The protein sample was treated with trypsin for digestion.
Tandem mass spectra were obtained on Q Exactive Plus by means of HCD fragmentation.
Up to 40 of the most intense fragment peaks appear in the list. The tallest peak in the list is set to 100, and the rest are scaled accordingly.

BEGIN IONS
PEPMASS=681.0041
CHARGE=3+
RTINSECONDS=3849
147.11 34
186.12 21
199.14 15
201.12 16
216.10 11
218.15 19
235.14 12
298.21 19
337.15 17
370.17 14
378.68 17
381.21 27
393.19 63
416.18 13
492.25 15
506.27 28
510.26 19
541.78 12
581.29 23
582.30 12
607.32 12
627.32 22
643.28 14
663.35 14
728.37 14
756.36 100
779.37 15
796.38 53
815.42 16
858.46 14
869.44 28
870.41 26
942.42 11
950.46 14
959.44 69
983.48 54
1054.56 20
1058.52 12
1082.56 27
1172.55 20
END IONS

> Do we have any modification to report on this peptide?
Nope.

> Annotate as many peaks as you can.
147.11 is y1 +K, 218.15 is y2 +A, 381.21 is y3 +Y, 510.26 is y4 +E, 581.29 is y5 +A, 796.38 is y7 +NT, 959.44 is y8 +Y, 1058.52 is y9 +V, 1172.55 is y10 +N, 627.32 is b5, 756.36 is b6 +E, 378.68 is b6(2+), 869.44 is b7 +I, 983.48 is b8 +N, 492.25 is b8(2+), 1082.56 is b9 +V, 541.78 is b9(2+), 942.42 is y8-NH3, 370.17 is b6-NH3(2+), 201.12 is a2, 1054.56 is a9, 216.10 is int NT, 416.18 is int NTAE

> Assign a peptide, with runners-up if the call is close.
1) IDRNQEINVYNTAEYAK: 99%